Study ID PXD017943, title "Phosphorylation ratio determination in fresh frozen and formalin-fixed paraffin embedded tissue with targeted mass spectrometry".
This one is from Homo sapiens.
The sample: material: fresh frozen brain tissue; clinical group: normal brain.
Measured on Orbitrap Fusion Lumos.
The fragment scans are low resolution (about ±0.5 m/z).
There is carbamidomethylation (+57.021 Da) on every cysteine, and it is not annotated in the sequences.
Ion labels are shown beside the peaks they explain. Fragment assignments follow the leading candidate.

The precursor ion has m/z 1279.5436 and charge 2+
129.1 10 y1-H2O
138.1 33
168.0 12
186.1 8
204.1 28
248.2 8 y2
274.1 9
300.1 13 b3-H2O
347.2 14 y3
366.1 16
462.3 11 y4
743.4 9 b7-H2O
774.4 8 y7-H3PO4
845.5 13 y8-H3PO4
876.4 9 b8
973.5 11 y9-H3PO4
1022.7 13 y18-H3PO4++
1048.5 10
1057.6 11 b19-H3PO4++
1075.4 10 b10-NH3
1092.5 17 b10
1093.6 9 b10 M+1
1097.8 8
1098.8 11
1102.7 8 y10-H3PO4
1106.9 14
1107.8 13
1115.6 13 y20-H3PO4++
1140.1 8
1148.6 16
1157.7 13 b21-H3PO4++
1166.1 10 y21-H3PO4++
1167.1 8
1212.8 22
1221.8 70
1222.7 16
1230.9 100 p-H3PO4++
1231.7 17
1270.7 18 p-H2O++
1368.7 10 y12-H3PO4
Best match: ETSVSKEDTDHEEKAS[Phospho]NEDVTK
Certainty: 99%
Other candidates: none close
Modified residues: phosphorylation on S16; Chemical formula: C99H161N28O49P; Calculated mass: 2557.0705 Da; Precursor error: +0.8 ppm; Neutral mass: 2557.073 Da; Residues whose order the peaks leave open: E1-D8, T9-D10, H11-E18, T21-K22